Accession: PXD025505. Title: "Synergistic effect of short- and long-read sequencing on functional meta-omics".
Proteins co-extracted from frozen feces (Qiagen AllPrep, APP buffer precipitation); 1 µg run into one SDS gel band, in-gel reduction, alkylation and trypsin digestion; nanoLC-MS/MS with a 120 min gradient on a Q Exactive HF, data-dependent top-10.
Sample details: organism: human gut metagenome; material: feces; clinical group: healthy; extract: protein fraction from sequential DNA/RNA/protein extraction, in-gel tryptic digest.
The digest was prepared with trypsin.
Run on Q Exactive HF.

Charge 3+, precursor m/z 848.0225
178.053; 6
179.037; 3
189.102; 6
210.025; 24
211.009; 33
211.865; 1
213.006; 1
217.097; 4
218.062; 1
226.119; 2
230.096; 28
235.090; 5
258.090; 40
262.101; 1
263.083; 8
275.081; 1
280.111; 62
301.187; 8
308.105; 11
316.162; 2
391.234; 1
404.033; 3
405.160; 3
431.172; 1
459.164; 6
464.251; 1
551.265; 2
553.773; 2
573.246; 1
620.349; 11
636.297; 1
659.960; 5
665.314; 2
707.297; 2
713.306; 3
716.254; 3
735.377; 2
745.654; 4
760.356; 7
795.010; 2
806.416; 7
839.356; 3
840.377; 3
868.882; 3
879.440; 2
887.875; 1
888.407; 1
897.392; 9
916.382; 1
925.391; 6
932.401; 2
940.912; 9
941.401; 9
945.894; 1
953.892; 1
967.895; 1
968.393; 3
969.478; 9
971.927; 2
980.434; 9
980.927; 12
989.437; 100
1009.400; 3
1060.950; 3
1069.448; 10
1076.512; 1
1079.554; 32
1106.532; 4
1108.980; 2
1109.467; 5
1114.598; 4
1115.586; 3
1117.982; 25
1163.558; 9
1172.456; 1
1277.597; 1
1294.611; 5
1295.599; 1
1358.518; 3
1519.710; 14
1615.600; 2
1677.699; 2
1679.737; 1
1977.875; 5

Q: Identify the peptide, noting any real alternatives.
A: C(+57.02)FPC(+57.02)PSGGC(+57.02)PQMGHYADRYPGK
Confidence: firm, 99%

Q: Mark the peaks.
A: 301.187 y3, 464.251 y4, 620.349 y5, 735.377 y6, 806.416 y7, 969.478 y8, 1106.532 y9, 553.773 y9²⁺, 1163.558 y10, 1294.611 y11, 1519.710 y13, 760.356 y13²⁺, 1679.737 y14, 840.377 y14²⁺, 868.882 y15²⁺, 897.392 y16²⁺, 940.912 y17²⁺, 1977.875 y18, 989.437 y18²⁺, 1069.448 y19²⁺, 713.306 y19³⁺, 1117.982 y20²⁺, 745.654 y20³⁺, 308.105 b2, 405.160 b3, 932.401 y17-NH3²⁺, 980.434 y18-H2O²⁺, 980.927 y18-NH3²⁺, 1060.950 y19-NH3²⁺, 1108.980 y20-H2O²⁺, 1109.467 y20-NH3²⁺, 280.111 a2, 226.119 internal PQ, 230.096 internal PC(+57.02)-CO, 258.090 internal PC(+57.02), 275.081 internal GGC(+57.02), 459.164 internal PSGGC(+57.02)